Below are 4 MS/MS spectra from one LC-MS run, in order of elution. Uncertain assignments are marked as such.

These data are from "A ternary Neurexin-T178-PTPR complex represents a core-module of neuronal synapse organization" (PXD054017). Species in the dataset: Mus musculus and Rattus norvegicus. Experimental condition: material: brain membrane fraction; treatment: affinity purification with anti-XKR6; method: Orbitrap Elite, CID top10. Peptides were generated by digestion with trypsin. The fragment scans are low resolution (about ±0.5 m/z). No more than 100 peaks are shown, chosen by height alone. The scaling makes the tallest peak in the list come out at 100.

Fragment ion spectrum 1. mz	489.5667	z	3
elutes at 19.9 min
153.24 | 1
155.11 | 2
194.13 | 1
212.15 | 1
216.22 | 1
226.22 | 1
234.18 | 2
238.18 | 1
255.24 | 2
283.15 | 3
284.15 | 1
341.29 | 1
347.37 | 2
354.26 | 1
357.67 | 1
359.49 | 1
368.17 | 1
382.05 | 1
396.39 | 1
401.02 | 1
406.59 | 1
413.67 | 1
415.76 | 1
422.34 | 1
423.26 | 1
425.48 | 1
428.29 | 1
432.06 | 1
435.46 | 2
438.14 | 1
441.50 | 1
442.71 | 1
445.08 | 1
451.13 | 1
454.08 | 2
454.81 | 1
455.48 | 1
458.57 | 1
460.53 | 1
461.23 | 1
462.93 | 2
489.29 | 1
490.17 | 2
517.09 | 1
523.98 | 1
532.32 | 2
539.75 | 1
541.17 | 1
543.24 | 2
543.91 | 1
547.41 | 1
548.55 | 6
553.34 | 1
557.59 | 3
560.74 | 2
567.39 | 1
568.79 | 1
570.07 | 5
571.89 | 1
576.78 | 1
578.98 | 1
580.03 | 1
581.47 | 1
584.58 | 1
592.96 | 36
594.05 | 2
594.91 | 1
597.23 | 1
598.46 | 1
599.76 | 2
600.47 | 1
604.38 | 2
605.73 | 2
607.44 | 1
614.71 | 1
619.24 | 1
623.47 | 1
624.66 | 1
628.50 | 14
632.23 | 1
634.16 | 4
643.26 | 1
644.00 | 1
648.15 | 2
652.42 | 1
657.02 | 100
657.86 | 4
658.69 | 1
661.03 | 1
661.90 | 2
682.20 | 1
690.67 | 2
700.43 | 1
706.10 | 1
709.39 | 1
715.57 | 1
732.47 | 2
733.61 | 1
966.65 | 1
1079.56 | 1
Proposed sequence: GPGAAS(fo)EHQQEISK, 0.80
Identified fragments:
y(12)++ 657.02
y(10)++ 592.96
y(11)++ 628.50
b(4) 283.15
y(9)++ 557.59
y(5) 604.38
y(6) 732.47
y(7)++ 435.46
y(6) 13C 733.61

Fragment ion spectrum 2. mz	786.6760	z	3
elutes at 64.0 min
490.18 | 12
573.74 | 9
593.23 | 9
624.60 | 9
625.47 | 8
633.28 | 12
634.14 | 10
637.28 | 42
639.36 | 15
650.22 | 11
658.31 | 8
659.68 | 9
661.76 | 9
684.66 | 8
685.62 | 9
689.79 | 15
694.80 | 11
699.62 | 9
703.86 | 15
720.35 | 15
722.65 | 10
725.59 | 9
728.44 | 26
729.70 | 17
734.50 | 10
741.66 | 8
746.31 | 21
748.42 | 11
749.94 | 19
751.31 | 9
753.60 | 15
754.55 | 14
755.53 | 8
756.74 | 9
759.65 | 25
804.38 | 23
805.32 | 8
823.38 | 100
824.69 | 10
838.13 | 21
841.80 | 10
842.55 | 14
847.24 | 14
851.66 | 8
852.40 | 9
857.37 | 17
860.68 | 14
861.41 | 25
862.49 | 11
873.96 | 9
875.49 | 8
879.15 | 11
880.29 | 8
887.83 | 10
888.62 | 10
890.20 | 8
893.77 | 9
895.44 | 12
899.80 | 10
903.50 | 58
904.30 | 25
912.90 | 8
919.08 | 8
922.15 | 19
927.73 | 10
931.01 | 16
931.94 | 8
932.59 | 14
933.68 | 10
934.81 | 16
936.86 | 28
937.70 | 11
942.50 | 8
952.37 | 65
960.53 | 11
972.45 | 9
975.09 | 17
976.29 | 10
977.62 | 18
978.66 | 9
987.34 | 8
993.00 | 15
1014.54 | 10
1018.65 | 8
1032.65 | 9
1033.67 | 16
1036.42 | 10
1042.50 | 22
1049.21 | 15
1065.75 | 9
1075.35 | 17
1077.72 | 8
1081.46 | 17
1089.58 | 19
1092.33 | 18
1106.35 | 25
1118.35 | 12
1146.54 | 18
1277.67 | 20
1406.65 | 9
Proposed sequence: no reliable match

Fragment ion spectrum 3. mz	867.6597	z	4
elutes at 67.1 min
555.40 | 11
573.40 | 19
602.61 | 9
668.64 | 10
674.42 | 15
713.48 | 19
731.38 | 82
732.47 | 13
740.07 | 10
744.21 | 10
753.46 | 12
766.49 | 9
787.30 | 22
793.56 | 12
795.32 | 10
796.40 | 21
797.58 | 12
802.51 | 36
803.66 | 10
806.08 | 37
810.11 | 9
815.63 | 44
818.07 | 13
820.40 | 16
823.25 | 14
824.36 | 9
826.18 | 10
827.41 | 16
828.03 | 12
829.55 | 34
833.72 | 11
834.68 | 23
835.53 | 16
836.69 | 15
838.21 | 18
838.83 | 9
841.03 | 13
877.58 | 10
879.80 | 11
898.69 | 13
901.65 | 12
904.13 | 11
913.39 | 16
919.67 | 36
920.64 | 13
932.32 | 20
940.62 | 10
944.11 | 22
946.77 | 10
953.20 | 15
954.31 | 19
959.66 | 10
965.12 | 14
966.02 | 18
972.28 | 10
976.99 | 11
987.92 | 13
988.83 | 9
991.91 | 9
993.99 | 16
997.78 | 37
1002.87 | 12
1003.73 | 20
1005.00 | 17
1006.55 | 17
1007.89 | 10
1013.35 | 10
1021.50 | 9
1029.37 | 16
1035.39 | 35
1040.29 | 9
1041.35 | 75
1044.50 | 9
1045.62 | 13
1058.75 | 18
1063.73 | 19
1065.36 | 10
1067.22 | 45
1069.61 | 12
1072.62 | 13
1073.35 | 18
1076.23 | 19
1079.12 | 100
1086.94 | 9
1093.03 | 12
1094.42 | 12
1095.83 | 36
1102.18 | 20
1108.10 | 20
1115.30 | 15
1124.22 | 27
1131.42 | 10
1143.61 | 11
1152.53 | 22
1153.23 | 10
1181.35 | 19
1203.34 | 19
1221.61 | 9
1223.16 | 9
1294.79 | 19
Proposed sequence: unassigned

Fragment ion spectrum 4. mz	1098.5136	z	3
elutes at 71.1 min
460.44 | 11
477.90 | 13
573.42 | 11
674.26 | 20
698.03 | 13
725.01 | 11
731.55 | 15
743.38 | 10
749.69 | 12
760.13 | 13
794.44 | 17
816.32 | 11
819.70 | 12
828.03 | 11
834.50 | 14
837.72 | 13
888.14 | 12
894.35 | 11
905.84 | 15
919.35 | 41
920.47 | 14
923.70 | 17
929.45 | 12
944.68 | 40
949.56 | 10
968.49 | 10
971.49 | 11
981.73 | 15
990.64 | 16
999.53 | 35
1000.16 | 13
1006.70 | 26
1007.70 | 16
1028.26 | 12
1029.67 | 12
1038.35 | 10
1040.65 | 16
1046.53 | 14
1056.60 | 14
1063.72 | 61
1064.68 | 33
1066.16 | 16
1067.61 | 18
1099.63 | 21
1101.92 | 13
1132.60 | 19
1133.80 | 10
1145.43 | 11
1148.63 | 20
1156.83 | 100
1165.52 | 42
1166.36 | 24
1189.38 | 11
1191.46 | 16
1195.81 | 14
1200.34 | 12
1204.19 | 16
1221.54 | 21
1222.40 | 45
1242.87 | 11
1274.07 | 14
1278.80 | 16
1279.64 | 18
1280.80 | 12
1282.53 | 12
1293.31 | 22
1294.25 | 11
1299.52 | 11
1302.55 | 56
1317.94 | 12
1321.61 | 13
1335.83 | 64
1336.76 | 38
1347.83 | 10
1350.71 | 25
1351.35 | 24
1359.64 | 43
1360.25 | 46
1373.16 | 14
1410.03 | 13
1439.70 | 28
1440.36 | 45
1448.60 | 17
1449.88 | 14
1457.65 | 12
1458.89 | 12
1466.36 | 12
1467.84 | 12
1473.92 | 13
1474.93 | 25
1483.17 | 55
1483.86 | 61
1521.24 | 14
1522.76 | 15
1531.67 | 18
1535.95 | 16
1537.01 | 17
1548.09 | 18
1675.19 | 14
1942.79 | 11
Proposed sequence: EAESC(cam)DC(cam)LQGFQLTHS(-h2o)LGGGTGSGMGTLLISK, 0.40; EAESC(cam)DC(cam)LQGFQLT(-h2o)HSLGGGTGSGMGTLLISK, 0.25; EAESC(cam)D(-h2o)C(cam)LQGFQLTHSLGGGTGSGMGTLLISK, 0.10
Identified fragments, taking the likeliest candidate:
y(15) 1335.83
y(11) 1063.72
y(29)++ 1483.17
y(27)++ 1359.64
y(24)++ 1165.52
y(15) 13C 1336.76
y(21)++ or b(18)-H2O++ 999.53
y(11) 13C 1064.68
y(10) 1006.70
b(16)++ 923.70
y(10) 13C 1007.70
y(14) 1278.80
y(7) 731.55
b(20)-H2O++ 1056.60
y(4) 460.44
y(16)++ 725.01
y(18)++ 828.03
y(5) 573.42